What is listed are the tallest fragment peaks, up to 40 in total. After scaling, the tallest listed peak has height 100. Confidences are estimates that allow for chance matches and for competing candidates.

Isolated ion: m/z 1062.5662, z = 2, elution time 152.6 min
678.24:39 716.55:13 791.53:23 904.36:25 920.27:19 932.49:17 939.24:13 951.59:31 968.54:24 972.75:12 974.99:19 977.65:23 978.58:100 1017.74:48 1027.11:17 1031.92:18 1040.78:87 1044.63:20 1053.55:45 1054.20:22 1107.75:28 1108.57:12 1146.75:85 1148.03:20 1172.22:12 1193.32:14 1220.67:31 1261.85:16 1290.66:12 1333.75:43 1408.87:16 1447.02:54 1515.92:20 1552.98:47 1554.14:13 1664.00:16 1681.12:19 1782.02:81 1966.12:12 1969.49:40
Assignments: y6 = 678.24 | b5 = 716.55 | y7 = 791.53 | y8 = 904.36 | b7 = 978.58 | y9 = 1017.74 | p-H2O(2+) = 1053.55 | b8 = 1107.75 | b8 M+1 = 1108.57 | y10 = 1146.75 | b9 = 1220.67 | y11 = 1261.85 | b10 = 1333.75 | y12 = 1408.87 | b11 = 1447.02 | b12-H2O = 1515.92 | y14 = 1552.98 | y14 M+1 = 1554.14 | y15-NH3 = 1664.00 | y15 = 1681.12 | y16 = 1782.02
Top candidate: [TMT6plex]-ITQGSFDEILLSMTPSR
Match probability: 99%
Other contenders: none
Molecular formula: C90[13C]4H155N22[15N]O30S
Monoisotopic mass: 2123.1135 Da
Error: +2.0 ppm
Explained intensity: 64%
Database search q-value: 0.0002
Organism: Paratrimastix pyriformis
Neutral mass: 2123.118 Da
Order not fixed by the main ion series: G4-S5, S12-R17

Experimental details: The sample is from Paratrimastix pyriformis. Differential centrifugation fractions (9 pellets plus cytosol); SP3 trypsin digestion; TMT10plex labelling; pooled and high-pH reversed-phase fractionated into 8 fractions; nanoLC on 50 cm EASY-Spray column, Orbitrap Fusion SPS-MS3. Recorded for this sample: material: cells; tmt channels: differential centrifugation subcellular fractions (LOPIT). Digestion protease: trypsin. Note that the data were acquired on Orbitrap Fusion with CID fragmentation. Low-resolution MS/MS; allow 0.5 m/z on fragment masses.